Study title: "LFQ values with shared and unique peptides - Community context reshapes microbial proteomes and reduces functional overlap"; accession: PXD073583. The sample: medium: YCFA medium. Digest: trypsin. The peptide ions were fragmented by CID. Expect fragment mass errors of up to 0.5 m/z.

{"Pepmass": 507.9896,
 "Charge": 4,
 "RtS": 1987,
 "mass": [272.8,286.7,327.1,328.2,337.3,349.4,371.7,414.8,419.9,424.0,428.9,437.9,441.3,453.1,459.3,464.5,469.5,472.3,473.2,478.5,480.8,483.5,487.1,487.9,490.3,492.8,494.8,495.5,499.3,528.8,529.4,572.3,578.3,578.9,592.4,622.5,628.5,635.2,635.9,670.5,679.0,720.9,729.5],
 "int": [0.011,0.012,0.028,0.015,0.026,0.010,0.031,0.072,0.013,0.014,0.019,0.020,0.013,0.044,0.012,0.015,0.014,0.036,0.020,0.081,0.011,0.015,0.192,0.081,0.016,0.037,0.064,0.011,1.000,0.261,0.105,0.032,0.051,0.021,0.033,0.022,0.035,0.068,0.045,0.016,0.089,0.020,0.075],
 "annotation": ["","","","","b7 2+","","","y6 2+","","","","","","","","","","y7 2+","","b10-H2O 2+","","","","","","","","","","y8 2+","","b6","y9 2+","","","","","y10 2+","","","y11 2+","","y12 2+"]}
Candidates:
* KDGGTLTSNVIDM[Oxidation]HSM[Oxidation]YK, 0.98
Modified residues: oxidation on M13 and oxidation on M16
Molecular formula: C84H137N23O31S2
Error: +0.0 ppm
Explained intensity: 28%
Bond coverage: 7 of 17
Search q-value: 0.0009
Protein: Putative endopeptidase (SAMN02745229_03745, A0A1M6EM26)
Location: 449-466
Taxon: Butyrivibrio fibrisolvens
Neutral mass: 2027.929 Da
Residues whose order the peaks leave open: K1-L6, M13-K18